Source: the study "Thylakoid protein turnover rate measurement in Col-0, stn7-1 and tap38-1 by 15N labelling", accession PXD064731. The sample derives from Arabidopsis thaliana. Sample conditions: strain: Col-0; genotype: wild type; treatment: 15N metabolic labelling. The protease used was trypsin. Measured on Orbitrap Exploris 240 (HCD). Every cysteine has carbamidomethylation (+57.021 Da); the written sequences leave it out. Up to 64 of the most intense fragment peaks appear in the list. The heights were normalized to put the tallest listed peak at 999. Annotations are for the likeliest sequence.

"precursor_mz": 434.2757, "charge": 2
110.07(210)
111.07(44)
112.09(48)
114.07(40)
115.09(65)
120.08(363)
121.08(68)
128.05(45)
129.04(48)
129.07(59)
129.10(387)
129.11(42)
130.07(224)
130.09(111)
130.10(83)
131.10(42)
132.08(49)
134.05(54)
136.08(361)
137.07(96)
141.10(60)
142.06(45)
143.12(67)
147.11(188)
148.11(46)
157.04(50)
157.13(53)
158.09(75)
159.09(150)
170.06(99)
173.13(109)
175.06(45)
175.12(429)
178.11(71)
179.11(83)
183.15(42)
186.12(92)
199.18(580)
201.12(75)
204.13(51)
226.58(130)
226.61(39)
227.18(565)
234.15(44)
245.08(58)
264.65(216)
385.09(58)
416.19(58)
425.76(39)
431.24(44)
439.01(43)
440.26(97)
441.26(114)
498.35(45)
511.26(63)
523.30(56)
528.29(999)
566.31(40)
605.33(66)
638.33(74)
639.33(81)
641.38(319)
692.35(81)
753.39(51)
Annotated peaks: y1 = 175.12 | y3 = 431.24 | y4 = 528.29 | y4(2+) = 264.65 | y5 = 641.38 | b2 = 227.18 | y1-NH3 = 158.09 | y4-NH3 = 511.26 | a2 = 199.18 | prec-NH3(2+) = 425.76 | R-NH3 immonium = 112.09 | R immonium = 129.11
Potential peptides:
1. LLIPQQR (probable, 90%)
Chemical formula: C39H70N12O10
Theoretical neutral mass: 866.5338 Da
Intensity explained: 42%
Bond coverage: 4 of 6
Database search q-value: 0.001